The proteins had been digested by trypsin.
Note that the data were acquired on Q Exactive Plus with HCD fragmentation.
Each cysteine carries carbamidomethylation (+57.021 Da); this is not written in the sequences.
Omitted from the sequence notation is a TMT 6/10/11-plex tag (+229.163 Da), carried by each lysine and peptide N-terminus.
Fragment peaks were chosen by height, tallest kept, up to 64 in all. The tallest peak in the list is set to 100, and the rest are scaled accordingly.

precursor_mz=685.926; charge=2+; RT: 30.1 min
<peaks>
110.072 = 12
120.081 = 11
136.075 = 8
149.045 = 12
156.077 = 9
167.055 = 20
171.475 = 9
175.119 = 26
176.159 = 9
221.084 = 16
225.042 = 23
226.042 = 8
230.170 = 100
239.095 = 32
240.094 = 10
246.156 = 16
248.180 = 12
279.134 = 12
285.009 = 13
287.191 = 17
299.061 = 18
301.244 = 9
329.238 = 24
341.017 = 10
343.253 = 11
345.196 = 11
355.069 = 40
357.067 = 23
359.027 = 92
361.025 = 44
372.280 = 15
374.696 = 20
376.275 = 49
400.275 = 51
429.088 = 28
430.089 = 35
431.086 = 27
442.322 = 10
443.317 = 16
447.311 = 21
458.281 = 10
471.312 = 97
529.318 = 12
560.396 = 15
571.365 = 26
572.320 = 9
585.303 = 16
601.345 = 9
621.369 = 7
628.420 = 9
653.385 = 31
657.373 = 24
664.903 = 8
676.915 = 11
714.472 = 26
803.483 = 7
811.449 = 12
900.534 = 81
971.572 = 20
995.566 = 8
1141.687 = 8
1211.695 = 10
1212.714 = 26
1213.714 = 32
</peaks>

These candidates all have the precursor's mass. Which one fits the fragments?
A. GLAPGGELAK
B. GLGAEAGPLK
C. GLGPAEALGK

A
Matched b and y ions per candidate: 11 for A, 7 for B and 5 for C.

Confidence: secure, 99%
Marked peaks: whole tag 230.170, b1 287.191, a2 372.280, y1 376.275, b2 400.275, a3 443.317, y2 447.311, b3 471.312, y3 560.396, prec-H2O++ 676.915, y6 803.483, b7 811.449, y7 900.534, y8 971.572, b9 995.566